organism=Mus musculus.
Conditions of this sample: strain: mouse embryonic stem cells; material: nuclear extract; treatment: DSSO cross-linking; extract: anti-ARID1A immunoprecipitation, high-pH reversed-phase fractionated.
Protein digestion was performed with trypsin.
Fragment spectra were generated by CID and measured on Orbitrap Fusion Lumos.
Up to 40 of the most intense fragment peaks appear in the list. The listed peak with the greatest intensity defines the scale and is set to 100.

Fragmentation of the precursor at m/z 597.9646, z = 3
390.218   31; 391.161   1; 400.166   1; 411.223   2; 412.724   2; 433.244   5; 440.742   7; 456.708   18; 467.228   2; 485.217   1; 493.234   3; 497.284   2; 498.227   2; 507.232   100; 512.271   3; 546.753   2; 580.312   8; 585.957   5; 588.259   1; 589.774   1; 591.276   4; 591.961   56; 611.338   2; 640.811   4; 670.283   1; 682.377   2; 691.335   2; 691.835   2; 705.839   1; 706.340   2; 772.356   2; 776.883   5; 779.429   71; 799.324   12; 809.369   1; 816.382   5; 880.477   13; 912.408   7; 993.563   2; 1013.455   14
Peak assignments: none made
Proposed peptide: no confident match
Precursor neutral mass: 1790.872 Da